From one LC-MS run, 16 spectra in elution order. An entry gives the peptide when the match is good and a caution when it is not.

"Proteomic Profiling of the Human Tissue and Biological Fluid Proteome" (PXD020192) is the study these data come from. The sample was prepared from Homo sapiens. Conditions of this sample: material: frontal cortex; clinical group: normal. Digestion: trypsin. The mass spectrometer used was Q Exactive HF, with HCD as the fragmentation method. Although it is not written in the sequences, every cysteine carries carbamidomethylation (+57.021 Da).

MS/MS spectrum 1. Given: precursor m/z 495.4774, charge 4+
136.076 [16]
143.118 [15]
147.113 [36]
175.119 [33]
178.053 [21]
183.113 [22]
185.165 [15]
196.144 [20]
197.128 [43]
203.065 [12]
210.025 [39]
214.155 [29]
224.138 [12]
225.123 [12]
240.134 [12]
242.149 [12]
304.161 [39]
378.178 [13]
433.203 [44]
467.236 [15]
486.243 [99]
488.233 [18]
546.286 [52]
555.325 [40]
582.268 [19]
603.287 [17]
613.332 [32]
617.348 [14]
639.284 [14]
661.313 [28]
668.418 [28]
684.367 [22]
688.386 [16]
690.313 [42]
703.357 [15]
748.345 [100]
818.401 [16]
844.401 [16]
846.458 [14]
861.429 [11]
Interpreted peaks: 690.313 -> y13-H2O 2+, 175.119 -> y1, 582.268 -> b4, 136.076 -> imm(Y), 467.236 -> b3, 703.357 -> y5, 639.284 -> b5
Hits:
- RYFDGSGGNNHAVEHYR (90%)
Probably co-isolated: QLSDIEER (2+, m/z 495.25): 242.149 -> b2, 304.161 -> y2, 433.203 -> y3, 546.286 -> y4, 661.313 -> y5, 748.345 -> y6, 861.429 -> y7

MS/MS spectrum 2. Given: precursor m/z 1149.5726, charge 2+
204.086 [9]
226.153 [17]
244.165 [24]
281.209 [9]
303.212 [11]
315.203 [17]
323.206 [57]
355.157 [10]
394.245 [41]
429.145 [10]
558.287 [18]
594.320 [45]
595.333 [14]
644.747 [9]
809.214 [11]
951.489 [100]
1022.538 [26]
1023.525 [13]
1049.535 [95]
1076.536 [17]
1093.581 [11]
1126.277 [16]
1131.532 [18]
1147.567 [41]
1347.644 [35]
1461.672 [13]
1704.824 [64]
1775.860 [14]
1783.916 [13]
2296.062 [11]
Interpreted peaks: 951.489 -> y11, 1049.535 -> y22 2+, 1704.824 -> y18, 323.206 -> PPK internal, 594.320 -> b6, 394.245 -> PPKA internal, 1347.644 -> b13, 1022.538 -> y12, 244.165 -> y2, 558.287 -> y6, 226.153 -> y2-H2O, 315.203 -> y3, 1076.536 -> b23 2+, 1775.860 -> y19, 1461.672 -> y16-NH3, 1093.581 -> y13
Hits:
- AEPPKAPEQEQAAPGPAAGGEAPK (90%)

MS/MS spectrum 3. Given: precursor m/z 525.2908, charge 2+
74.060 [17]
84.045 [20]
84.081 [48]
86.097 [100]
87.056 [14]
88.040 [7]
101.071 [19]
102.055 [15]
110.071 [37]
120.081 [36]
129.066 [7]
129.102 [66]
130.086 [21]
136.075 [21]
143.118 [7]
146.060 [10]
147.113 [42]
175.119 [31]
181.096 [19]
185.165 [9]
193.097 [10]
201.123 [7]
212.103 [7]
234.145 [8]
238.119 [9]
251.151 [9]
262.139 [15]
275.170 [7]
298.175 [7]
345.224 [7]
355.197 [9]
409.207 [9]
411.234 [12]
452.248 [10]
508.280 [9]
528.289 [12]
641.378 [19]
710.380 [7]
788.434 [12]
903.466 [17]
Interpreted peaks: 86.097 -> imm(L/I), 129.102 -> y1-H2O, 84.081 -> imm(K-NH3), 147.113 -> y1, 120.081 -> imm(F), 130.086 -> y1-NH3, 84.045 -> imm(Q-NH3), 101.071 -> imm(Q), 641.378 -> b6, 903.466 -> b8, 262.139 -> y2, 528.289 -> b5, 788.434 -> b7, 409.207 -> y3, 88.040 -> imm(D)
Hits:
- SRGQVLFDK (99%)

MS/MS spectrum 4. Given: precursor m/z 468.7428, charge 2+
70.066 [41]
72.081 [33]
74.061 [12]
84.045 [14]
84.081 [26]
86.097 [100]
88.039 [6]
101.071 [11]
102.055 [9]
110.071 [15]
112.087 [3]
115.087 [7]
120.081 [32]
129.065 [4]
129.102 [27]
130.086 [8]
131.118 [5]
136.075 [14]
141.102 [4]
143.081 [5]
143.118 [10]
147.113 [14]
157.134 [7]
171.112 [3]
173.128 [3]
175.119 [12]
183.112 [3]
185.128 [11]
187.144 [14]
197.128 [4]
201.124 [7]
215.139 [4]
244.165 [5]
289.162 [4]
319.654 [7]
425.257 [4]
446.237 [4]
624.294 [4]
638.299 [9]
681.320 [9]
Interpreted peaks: 86.097 -> imm(L/I), 129.102 -> y1-H2O, 84.081 -> imm(K-NH3), 84.045 -> imm(Q-NH3), 136.075 -> imm(Y), 147.113 -> y1, 101.071 -> imm(Q), 681.320 -> y6, 130.086 -> y1-NH3, 115.087 -> a2, 88.039 -> imm(D), 143.081 -> b2
Hits:
- AAIADYQGK (90%)

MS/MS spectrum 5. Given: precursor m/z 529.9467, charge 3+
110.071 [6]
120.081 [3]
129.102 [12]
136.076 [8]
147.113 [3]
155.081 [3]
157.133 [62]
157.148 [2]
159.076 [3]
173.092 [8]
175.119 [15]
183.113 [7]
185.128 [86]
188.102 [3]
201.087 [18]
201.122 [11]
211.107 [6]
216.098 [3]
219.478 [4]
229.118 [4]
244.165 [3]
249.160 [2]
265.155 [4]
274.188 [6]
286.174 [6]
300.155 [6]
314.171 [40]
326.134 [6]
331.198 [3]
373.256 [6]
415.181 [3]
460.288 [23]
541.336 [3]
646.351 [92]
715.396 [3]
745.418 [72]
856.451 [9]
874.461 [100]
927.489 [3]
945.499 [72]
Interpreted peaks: 314.171 -> y3-NH3, 129.102 -> y1-H2O, 331.198 -> y3, 541.336 -> y5, 715.396 -> y7, 244.165 -> y2, 216.098 -> b2, 147.113 -> y1, 188.102 -> a2
Hits:
- NTSAEKELSSPISPK (90%)

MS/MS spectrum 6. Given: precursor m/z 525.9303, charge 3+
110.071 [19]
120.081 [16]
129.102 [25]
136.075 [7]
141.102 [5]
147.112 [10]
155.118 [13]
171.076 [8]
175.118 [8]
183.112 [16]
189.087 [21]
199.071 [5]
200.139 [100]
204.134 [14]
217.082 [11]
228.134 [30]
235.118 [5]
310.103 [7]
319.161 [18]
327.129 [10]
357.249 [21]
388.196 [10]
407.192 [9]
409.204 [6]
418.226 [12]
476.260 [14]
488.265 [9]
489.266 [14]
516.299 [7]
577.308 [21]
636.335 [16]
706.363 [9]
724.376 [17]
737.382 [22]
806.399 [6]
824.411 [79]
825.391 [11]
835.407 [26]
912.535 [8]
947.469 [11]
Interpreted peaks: 724.376 -> y14 2+, 947.469 -> y9, 175.118 -> y1, 199.071 -> b2-NH3
Hits:
- QSVVQSGMLEAGVDR (60%)
- another sequence or form (40%)
Probably co-isolated: NLSTFAVDGK (2+, m/z 526.27): 147.112 -> y1, 204.134 -> y2, 228.134 -> b2, 319.161 -> y3, 418.226 -> y4, 489.266 -> y5, 636.335 -> y6, 737.382 -> y7, 824.411 -> y8

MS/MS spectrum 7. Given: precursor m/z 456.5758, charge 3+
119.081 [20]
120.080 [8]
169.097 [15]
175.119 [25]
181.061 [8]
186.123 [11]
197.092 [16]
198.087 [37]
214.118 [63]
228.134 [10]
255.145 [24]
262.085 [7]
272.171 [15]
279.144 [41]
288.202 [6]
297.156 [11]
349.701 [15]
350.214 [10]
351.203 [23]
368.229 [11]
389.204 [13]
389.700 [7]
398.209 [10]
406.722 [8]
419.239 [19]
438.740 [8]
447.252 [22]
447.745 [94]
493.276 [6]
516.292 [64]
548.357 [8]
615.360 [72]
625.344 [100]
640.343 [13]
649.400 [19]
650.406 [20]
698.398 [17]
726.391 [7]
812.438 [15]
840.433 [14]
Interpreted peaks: 175.119 -> y1, 255.145 -> y2-NH3, 698.398 -> b6, 272.171 -> y2, 349.701 -> b6 2+, 812.438 -> b8, 398.209 -> b8-NH3 2+, 406.722 -> b8 2+
Hits:
- KVVEELGGHM[Oxidation]PR (90%)

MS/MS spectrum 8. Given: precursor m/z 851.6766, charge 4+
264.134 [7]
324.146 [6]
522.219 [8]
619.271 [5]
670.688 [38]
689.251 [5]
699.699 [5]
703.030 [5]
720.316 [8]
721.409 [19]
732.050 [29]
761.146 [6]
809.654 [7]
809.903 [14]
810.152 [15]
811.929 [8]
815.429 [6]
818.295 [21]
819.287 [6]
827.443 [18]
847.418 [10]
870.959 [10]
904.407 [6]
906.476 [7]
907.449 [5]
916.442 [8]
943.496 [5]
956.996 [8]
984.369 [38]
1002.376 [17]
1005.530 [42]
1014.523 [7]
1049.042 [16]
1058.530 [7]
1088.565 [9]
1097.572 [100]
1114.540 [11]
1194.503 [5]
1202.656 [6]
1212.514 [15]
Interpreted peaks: 810.152 -> y31 4+ iso2, 809.903 -> y31 4+ iso1, 847.418 -> precursor-NH3 4+, 811.929 -> y16 2+, 809.654 -> y31 4+, 1058.530 -> y11, 815.429 -> y9, 943.496 -> y10
Hits:
- APHWTSAPLTEASAHSHPPEIKDQGGAGEGLVR (60%)
- another sequence or form (40%)

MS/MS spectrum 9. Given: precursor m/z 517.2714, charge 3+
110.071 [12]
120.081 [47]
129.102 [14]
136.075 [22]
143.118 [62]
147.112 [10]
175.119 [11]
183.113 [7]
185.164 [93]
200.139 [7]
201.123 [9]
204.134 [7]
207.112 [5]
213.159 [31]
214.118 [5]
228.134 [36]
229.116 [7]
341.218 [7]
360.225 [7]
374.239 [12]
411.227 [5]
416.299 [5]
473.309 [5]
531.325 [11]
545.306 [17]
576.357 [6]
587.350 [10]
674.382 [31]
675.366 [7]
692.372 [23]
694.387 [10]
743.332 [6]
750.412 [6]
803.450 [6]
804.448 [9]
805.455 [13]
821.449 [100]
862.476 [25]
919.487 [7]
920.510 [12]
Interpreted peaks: 821.449 -> y8, 143.118 -> a2, 228.134 -> GVA internal, 136.075 -> imm(Y), 129.102 -> y1-H2O, 920.510 -> y9, 587.350 -> y6, 147.112 -> y1, 360.225 -> y3, 750.412 -> y7, 411.227 -> y8 2+
Hits:
- GIDCLAVAYGVAVNK (90%)

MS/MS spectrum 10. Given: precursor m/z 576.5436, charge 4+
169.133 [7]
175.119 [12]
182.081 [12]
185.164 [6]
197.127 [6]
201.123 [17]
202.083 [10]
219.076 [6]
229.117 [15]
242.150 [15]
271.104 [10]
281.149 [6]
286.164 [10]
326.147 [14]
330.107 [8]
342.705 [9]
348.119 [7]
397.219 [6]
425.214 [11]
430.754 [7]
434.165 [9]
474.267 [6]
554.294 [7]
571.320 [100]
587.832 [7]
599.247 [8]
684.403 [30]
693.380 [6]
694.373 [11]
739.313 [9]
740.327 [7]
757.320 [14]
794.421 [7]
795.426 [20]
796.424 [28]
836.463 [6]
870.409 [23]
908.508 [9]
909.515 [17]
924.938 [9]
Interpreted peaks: 201.123 -> a2, 229.117 -> b2, 175.119 -> y1, 924.938 -> y16 2+
Hits:
- IDLLDDSCIKNEEAEALAKR (60%)
- another sequence or form (40%)

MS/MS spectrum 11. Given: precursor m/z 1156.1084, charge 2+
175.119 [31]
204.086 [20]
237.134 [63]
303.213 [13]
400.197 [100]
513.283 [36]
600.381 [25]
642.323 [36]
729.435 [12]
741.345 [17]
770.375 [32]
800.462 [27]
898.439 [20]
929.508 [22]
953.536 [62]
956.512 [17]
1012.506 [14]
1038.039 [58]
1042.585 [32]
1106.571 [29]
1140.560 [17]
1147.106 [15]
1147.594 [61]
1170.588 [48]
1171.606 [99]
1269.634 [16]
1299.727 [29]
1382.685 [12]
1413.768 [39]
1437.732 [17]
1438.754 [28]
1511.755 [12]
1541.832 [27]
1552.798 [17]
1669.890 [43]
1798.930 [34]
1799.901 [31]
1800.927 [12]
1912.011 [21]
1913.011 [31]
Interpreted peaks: 400.197 -> b3, 237.134 -> b2, 1147.594 -> precursor-NH3 2+, 1038.039 -> y17 2+, 1669.890 -> y14, 1413.768 -> y12, 642.323 -> b5, 513.283 -> b4, 1798.930 -> y15, 1042.585 -> y9, 770.375 -> b6, 175.119 -> y1, 1913.011 -> y16 iso1, 1106.571 -> y18 2+, 1299.727 -> y11, 1541.832 -> y13, 800.462 -> y7, 600.381 -> y5, 929.508 -> y8, 1912.011 -> y16, 898.439 -> b7, 956.512 -> y16 2+, 1269.634 -> b10, 1147.106 -> precursor-H2O 2+, 1012.506 -> b17 2+, 729.435 -> y6, 1511.755 -> b12
Hits:
- VHYLEQQNKEIEAEIQALR (99%)

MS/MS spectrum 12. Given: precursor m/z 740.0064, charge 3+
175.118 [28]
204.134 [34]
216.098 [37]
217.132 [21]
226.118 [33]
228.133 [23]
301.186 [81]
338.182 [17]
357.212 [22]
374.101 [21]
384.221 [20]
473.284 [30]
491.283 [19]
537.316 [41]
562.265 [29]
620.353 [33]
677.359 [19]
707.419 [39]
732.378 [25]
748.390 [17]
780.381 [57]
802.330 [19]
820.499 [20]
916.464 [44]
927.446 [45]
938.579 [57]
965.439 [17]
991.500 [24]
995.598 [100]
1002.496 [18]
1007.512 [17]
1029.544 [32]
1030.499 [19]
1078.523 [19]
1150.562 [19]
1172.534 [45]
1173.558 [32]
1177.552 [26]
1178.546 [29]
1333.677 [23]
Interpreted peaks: 780.381 -> y6, 927.446 -> y7, 620.353 -> y5, 473.284 -> y4, 175.118 -> y1, 802.330 -> b8
Hits:
- SSSPNNTNPFGSTFCFGLQR (90%)

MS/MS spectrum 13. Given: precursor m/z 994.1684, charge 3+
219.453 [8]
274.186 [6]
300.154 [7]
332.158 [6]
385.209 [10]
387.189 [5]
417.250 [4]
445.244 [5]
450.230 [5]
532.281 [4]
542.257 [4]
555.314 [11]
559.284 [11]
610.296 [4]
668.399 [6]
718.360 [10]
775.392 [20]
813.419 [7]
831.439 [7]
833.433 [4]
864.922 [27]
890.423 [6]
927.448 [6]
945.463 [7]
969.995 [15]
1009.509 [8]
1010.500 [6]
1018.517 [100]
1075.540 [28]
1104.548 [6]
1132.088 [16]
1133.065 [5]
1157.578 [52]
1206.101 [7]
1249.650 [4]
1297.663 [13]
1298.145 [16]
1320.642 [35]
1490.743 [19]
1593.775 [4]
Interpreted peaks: 1018.517 -> y18 2+, 1075.540 -> y19 2+, 864.922 -> y15 2+, 1490.743 -> precursor 2+, 1132.088 -> y20 2+, 969.995 -> y17 2+, 1297.663 -> y23 2+, 559.284 -> PSFLN internal, 385.209 -> LSPS internal, 1009.509 -> y18-H2O 2+, 813.419 -> b8-H2O, 300.154 -> b3, 945.463 -> b9, 831.439 -> b8, 332.158 -> PSF internal, 274.186 -> y2, 927.448 -> b9-H2O, 1104.548 -> y9, 387.189 -> b4, 445.244 -> PSFL internal, 833.433 -> y7, 532.281 -> y4, 610.296 -> y10 2+
Hits:
- GELSPSFLNPPLPPSIDDRDLSTEEVR (90%)

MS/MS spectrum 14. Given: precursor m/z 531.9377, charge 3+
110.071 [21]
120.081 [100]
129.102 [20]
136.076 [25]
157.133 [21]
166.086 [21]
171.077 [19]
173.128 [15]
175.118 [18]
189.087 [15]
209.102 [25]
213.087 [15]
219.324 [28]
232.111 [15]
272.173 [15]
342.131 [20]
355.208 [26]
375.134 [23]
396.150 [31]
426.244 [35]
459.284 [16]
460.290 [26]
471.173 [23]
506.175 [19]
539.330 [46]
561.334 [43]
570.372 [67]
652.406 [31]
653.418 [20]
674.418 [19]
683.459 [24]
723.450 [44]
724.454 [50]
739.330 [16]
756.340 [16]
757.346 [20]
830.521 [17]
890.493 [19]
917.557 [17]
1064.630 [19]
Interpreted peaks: 561.334 -> y5, 460.290 -> y4, 375.134 -> b3, 506.175 -> b4, 890.493 -> y8, 674.418 -> y6, 175.118 -> y1, 232.111 -> a2
Hits:
- CVDMVVSELTATIR (99%)
Probably co-isolated: ESNTVFSFLGLKPR (3+, m/z 532.29): 272.173 -> y2, 570.372 -> y5, 683.459 -> y6, 830.521 -> y7, 917.557 -> y8, 1064.630 -> y9

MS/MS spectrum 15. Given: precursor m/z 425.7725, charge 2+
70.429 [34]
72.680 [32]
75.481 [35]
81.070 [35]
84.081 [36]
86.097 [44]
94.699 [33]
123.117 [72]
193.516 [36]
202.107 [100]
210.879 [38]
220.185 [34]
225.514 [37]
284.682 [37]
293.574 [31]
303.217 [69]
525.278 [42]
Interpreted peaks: 303.217 -> y2, 84.081 -> imm(K-NH3)
Hits:
- GHKKPRK (60%)
- another sequence or form (40%)

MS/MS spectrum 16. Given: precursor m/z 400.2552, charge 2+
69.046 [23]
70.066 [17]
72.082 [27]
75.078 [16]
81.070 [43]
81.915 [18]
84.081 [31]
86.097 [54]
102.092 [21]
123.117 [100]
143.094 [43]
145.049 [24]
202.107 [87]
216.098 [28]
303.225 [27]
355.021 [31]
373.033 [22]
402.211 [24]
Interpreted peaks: 86.097 -> imm(L/I), 84.081 -> imm(K-NH3), 216.098 -> b2, 72.082 -> imm(V), 70.066 -> imm(P)
Hits:
- QSKVIPK (60%)
- another sequence or form (40%)